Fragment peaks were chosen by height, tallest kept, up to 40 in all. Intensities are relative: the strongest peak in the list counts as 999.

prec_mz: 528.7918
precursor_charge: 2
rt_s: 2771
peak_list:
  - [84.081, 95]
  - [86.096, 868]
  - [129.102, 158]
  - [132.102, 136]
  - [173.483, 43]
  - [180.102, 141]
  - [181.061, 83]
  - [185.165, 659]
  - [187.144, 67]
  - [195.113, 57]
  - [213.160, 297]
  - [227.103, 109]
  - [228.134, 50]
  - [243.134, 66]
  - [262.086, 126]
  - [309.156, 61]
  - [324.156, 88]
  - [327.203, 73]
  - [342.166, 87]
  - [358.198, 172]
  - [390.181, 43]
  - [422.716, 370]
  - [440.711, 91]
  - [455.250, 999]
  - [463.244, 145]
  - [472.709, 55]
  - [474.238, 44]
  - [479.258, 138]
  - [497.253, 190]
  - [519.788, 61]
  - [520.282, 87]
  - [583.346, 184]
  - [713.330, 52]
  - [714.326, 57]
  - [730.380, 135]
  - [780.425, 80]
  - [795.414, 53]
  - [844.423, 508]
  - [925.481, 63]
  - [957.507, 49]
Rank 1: VLNM(ox)KPPEI (confident, 99%)
Mods: oxidation on M4
Molecular formula: C47H81N11O14S
Theoretical neutral mass: 1055.5685 Da
Precursor mass error: +0.5 ppm
Matched intensity: 83%
Bonds covered: 7 of 8
Protein's organism: Homo sapiens
Measured neutral mass: 1055.569 Da
Peak assignments: y4 at 455.250, imm. L/I at 86.096, a2 at 185.165, y7 at 844.423, y7++ at 422.716, b2 at 213.160, y5 at 583.346, y3 at 358.198, b8++ at 463.244, y8++ at 479.258, y1 at 132.102, y6 at 730.380, int. NM(ox) at 262.086, int. PE at 227.103, imm. K-NH3 at 84.081, int. PPE at 324.156, precursor-NH3++ at 520.282, y7-CH4SO at 780.425, b3 at 327.203, y2-H2O at 243.134, b8 at 925.481, precursor-H2O++ at 519.788, int. PP at 195.113, int. LN at 228.134, y8 at 957.507, b4 at 474.238, int. NM(ox)K at 390.181

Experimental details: Sample origin: Homo sapiens. Sample conditions: run type: fraction series; strain: SK-N-MC expressing HLA-A*02:01; material: cells; health: Ewing sarcoma; treatment: interferon gamma; dose: 100 IU/mL; time: 24 h; extract: HLA class I peptides (bb7.2 immunoprecipitation); fraction: 1. No protease step here; the peptides were measured undigested. Run on Orbitrap Fusion, fragmented with HCD.